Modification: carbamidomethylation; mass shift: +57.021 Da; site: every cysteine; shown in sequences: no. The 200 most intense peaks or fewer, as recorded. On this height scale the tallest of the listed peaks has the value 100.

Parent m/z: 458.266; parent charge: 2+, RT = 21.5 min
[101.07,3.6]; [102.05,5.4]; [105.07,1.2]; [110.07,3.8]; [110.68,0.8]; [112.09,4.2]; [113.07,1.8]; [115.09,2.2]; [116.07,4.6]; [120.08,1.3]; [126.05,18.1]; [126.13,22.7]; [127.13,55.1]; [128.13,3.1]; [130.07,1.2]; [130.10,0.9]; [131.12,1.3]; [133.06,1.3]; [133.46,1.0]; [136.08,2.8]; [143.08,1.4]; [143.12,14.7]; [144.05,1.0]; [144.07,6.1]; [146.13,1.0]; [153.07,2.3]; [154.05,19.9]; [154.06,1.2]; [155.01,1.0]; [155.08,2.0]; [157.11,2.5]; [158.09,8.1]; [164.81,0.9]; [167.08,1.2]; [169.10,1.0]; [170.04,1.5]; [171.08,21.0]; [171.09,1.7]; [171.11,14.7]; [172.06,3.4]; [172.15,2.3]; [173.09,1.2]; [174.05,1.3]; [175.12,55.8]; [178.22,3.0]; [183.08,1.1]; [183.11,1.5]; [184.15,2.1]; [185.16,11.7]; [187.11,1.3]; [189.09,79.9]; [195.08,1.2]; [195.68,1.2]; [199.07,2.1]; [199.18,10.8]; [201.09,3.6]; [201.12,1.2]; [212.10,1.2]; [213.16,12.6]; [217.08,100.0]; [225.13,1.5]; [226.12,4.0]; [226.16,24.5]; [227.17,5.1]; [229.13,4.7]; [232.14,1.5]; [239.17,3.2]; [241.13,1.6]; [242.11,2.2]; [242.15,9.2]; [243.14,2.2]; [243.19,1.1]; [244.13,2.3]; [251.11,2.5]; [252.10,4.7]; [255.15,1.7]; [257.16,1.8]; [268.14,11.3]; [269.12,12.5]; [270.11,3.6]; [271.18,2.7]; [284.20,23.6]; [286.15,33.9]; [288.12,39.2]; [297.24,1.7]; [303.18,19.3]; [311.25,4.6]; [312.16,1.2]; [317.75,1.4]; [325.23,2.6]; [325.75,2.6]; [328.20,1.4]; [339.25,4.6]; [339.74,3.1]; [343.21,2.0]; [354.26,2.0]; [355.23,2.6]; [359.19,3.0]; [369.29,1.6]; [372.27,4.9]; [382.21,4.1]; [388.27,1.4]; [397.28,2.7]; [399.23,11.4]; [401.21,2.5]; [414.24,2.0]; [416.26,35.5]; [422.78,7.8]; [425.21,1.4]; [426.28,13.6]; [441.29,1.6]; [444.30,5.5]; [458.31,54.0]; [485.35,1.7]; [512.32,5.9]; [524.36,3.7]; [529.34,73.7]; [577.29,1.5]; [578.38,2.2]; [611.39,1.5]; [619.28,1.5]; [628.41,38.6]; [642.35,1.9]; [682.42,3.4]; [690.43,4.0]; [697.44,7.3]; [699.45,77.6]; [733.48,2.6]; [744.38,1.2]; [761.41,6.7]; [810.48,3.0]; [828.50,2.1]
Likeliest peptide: SEAVLIQR
Posterior probability: 99%
Modified residues: none | Bond coverage: 7 of 7 | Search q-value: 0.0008 | Protein: ATP phosphoribosyltransferase (hisG, A0AA45R5R0) | Location: 179-186
Peak annotations:
101.07 → Q immonium
102.05 → E immonium
112.09 → R-NH3 immonium
143.12 → internal-AV-CO
157.11 → y1-H2O+
158.09 → y1-NH3+
171.11 → internal-AV
173.09 → internal-EA-CO
175.12 → y1+
183.08 → internal-EA-H2O
185.16 → internal-VL-CO
189.09 → a2+
199.07 → b2-H2O+
199.18 → internal-LI-CO
201.09 → internal-EA
213.16 → internal-VL
217.08 → b2+
227.17 → internal-LI
242.15 → internal-IQ
270.11 → b3-H2O+
284.20 → internal-AVL
286.15 → y2-NH3+
288.12 → b3+
303.18 → y2+
355.23 → internal-LIQ
397.28 → internal-AVLI
399.23 → y3-NH3+
416.26 → y3+
512.32 → y4-NH3+
529.34 → y4+
611.39 → y5-NH3+
628.41 → y5+
682.42 → y6-NH3+
699.45 → y6+
810.48 → y7-H2O+
828.50 → y7+

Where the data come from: Sample species: Actinosynnema pretiosum. Recorded for this sample: strain: ATCC 31280; material: mycelium cell lysate; genotype: wild type; extract: photoaffinity probe pull-down, streptavidin enrichment; tmt mix: dead-YNE control probe (126) and QG-YNE AP-3 probe (127). The proteins underwent trypsin digestion. Spectra from Orbitrap Fusion Lumos, fragmentation method HCD.